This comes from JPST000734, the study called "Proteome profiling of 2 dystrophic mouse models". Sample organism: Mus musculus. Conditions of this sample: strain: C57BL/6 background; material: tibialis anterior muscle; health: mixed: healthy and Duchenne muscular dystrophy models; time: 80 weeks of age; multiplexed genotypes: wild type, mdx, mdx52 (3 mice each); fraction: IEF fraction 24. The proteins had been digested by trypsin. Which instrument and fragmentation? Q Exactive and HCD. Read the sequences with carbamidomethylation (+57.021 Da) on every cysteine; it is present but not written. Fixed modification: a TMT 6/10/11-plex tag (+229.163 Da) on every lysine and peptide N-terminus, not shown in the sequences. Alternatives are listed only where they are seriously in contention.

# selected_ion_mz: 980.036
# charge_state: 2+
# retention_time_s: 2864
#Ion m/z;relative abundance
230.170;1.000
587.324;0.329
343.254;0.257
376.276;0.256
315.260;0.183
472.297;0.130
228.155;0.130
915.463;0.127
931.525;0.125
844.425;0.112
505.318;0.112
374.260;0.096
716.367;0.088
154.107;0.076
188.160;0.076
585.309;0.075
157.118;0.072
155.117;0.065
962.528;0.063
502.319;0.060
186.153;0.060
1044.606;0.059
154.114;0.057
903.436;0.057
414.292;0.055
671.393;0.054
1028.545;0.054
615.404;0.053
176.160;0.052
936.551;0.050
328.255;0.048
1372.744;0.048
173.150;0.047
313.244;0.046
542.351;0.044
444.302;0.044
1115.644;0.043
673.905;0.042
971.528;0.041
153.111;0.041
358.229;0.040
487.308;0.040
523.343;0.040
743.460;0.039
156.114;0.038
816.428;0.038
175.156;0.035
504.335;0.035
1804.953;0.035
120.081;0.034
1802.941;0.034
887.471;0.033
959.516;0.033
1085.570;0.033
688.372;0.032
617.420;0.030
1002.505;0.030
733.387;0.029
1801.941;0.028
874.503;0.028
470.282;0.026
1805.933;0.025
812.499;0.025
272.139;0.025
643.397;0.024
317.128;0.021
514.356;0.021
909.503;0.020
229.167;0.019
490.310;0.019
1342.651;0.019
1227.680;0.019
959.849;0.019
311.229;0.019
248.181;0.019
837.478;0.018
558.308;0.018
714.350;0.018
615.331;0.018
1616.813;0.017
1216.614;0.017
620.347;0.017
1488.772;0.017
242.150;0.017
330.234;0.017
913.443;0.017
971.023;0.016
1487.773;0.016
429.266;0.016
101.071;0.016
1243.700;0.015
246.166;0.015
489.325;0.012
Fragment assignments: no ion series assigned
Peptide candidates: unidentified
Precursor neutral mass: 1958.057 Da